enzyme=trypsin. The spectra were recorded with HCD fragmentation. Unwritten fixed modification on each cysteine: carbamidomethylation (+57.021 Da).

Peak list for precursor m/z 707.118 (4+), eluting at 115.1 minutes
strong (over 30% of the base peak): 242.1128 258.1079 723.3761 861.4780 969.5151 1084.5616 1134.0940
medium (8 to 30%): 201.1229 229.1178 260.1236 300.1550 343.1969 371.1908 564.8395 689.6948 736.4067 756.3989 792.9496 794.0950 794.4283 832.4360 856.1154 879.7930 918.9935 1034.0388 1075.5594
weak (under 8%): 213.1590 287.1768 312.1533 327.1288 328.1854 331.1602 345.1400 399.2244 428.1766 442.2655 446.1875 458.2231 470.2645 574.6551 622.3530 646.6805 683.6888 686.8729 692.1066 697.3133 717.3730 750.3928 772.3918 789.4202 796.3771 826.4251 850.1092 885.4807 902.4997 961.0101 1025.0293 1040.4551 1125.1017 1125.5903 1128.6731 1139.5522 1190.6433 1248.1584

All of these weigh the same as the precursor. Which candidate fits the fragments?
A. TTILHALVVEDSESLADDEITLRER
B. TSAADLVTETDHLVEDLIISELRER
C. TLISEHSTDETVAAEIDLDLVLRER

Option B. Matched fragment ions of the b and y series: 1 for A, 29 for B and 1 for C.

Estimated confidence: confident
Annotation:
- VT internal, 201.1229
- LV internal, 213.1590
- DL internal, 229.1178
- b3-H2O, 242.1128
- AAD internal, 258.1079
- b3, 260.1236
- y4++, 287.1768
- ADL internal, 300.1550
- DLV internal, 328.1854
- b4, 331.1602
- SAAD internal, 345.1400
- AADL internal, 371.1908
- ADLV internal, 399.2244
- b5-H2O, 428.1766
- b5, 446.1875
- y9++, 564.8395
- y14+++, 574.6551
- y10++, 622.3530
- y16+++, 646.6805
- y11++, 686.8729
- y17+++, 689.6948
- y18+++, 723.3761
- y12++, 736.4067
- y19+++, 756.3989
- y6-NH3, 772.3918
- y6, 789.4202
- y13++, 792.9496
- y20+++, 794.0950
- y20+++ isotope, 794.4283
- y21+++, 832.4360
- y22+++, 856.1154
- y14++, 861.4780
- y23+++, 879.7930
- y7-NH3, 885.4807
- y7, 902.4997
- y15++, 918.9935
- y16-NH3++, 961.0101
- y16++, 969.5151
- y17-H2O++, 1025.0293
- y17++, 1034.0388
- y18-H2O++, 1075.5594
- y18++, 1084.5616
- y19-NH3++, 1125.5903
- y9, 1128.6731
- y19++, 1134.0940
- y20++, 1190.6433
- y21++, 1248.1584